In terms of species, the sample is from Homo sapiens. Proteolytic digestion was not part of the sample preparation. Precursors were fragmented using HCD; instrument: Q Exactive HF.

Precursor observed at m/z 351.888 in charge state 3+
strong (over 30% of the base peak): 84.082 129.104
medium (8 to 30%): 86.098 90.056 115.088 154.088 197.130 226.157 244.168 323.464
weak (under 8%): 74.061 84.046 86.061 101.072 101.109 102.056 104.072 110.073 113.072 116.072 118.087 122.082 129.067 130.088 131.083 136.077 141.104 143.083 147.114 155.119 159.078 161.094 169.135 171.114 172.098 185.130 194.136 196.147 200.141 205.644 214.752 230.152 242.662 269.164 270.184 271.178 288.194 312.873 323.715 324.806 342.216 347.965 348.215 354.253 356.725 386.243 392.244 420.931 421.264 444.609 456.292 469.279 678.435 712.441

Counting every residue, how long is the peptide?
Number of residues: 11.

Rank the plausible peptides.
AAKAPTKAAPK
Assignment confidence: high

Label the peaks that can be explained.
147.114 (y1) | 74.061 (y1 2+) | 244.168 (y2) | 386.243 (y4) | 712.441 (y7) | 356.725 (y7 2+) | 392.244 (y8 2+) | 456.292 (y9 2+) | 143.083 (b2) | 271.178 (b3) | 342.216 (b4) | 129.104 (y1-H2O) | 130.088 (y1-NH3) | 226.157 (y2-H2O) | 348.215 (y7-NH3 2+) | 421.264 (b5-H2O) | 115.088 (a2) | 84.082 (immonium K-NH3) | 101.109 (immonium K)

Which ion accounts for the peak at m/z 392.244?
For m/z 392.244, the assignment is y8 2+: the last 8 residues (APTKAAPK), charge 2+.